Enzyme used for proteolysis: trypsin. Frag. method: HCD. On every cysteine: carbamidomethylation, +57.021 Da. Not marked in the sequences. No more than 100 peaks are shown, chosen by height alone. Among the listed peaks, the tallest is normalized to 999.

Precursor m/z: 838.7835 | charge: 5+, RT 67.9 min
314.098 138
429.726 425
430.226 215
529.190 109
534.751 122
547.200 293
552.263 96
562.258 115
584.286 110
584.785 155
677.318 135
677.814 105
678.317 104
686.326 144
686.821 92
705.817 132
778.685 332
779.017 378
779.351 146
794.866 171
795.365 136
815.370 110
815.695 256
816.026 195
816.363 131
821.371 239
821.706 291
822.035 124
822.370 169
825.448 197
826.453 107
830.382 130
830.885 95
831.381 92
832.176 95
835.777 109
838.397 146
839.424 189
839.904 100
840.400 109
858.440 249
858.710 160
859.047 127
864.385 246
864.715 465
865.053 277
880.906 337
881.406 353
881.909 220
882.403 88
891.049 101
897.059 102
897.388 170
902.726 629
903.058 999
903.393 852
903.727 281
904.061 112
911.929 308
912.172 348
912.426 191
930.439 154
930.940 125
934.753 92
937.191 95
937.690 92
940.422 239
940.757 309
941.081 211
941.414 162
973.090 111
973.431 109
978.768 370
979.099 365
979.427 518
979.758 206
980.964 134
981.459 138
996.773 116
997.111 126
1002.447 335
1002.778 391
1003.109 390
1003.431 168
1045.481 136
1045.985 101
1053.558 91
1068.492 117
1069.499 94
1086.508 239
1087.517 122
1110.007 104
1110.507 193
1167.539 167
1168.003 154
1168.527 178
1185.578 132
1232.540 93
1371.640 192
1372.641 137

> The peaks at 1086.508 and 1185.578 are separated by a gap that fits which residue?
A difference of 99.070 is observed; it matches valine (V), residue mass 99.068.

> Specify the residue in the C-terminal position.
R, arginine.

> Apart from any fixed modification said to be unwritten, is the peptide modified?
No modifications to list.

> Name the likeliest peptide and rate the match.
DSENTPVKGGTVADLDEQDEETVTAGGKEDEDPAKGDQSR (high, 99%)

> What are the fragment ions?
314.098 is b3-18, 429.726 is y8(2+), 430.226 is y8(2+) M+1, 529.190 is b5-18, 534.751 is b11-18(2+), 547.200 is b5, 562.258 is y5, 584.286 is b12-18(2+), 584.785 is b12-17(2+), 677.318 is b14-18(2+), 677.814 is b14-18(2+) M+1, 678.317 is b14-18(2+) M+2, 686.326 is b14(2+), 686.821 is b14(2+) M+1, 778.685 is y22(3+), 779.017 is y22(3+) M+1, 779.351 is y22(3+) M+2, 794.866 is y15(2+), 795.365 is y15(2+) M+1, 821.371 is y23(3+), 821.706 is y23(3+) M+1, 822.035 is y23(3+) M+2, 822.370 is y23(3+) M+3, 830.382 is y16(2+), 830.885 is y16(2+) M+1, 831.381 is y16(2+) M+2, 858.440 is y8, 864.385 is y24(3+), 864.715 is y24(3+) M+1, 865.053 is y24(3+) M+2, 880.906 is y17(2+), 881.406 is y17(2+) M+1, 881.909 is y17(2+) M+2, 882.403 is y17(2+) M+3, 902.726 is y25(3+), 903.058 is y25(3+) M+1, 903.393 is y25(3+) M+2, 903.727 is y25(3+) M+3, 930.439 is y18(2+), 930.940 is y18(2+) M+1, 940.422 is y26(3+), 940.757 is y26(3+) M+1, 978.768 is y27(3+), 979.099 is y27(3+) M+1, 979.427 is y27(3+) M+2, 979.758 is y27(3+) M+3, 980.964 is y19(2+), 981.459 is y19(2+) M+1, 1002.447 is y28(3+), 1002.778 is y28(3+) M+1, 1003.109 is y28(3+) M+2, 1045.481 is y20(2+), 1045.985 is y20(2+) M+1, 1068.492 is b11-18, 1069.499 is b11-18 M+1, 1086.508 is b11, 1087.517 is b11 M+1, 1110.007 is y21(2+), 1110.507 is y21(2+) M+1, 1185.578 is b12, 1371.640 is b14, 1372.641 is b14 M+1

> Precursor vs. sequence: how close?
The error is +2.9 ppm relative to the theoretical m/z of 838.7811.

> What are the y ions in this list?
y5, y8, y15, y16, y17, y18, y19, y20, y21, y22, y23, y24, y25, y26, y27 and y28.